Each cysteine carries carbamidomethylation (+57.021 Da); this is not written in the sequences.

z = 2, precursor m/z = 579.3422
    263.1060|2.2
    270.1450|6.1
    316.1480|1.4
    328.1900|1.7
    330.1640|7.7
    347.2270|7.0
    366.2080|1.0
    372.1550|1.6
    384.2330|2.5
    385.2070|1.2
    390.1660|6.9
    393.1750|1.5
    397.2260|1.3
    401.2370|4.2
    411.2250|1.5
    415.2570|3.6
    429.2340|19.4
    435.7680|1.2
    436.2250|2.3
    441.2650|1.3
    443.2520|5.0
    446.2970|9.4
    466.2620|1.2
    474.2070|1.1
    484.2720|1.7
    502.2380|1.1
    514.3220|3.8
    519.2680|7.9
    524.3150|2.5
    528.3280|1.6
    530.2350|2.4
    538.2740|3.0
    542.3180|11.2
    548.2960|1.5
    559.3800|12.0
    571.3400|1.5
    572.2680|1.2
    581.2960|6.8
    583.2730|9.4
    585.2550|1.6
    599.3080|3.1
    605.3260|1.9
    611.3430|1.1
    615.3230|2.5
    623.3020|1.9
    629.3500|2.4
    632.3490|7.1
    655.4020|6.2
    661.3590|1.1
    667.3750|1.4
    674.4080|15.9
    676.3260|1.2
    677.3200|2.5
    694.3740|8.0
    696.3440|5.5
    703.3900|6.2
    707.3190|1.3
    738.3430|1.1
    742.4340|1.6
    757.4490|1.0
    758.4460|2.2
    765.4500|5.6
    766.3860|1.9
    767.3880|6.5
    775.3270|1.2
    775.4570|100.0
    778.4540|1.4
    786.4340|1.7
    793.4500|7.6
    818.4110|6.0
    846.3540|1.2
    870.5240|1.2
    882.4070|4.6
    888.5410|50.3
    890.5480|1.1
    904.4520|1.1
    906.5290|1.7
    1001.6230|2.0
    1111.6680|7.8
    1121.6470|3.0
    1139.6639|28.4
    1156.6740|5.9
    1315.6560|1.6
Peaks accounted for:
m/z 270.1450: b(2)
m/z 330.1640: int ITD
m/z 347.2270: y(3)
m/z 429.2340: int TDLV
m/z 435.7680: y(8)-H2O²⁺
m/z 443.2520: int LITD
m/z 446.2970: y(4)
m/z 466.2620: b(4)-H2O
m/z 484.2720: b(4)
m/z 559.3800: y(5)
m/z 581.2960: b(5)-H2O
m/z 599.3080: b(5)
m/z 674.4080: y(6)
m/z 694.3740: b(6)-H2O
m/z 757.4490: y(7)-H2O
m/z 775.4570: y(7)
m/z 793.4500: b(7)-H2O
m/z 870.5240: y(8)-H2O
m/z 888.5410: y(8)
m/z 906.5290: b(8)-H2O
m/z 1001.6230: y(9)
Proposed peptide: [+27.9949]-QLITDLVISK
Confidence: highly likely, 85%
Mods: formylation on the N-terminus | Precursor error: -0.4 ppm | Explained intensity: 56% | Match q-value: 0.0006 | Source protein: Synapsin-2 (Syn2, Q64332) | Organism: Mus musculus | Neutral mass: 1156.670 Da

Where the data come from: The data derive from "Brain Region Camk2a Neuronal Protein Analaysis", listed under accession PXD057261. The sample under study is from Mus musculus. Sample details: extract: BONCAT-labelled protein enrichment (DBCO beads). Digest: trypsin. The measurements were made on timsTOF Pro.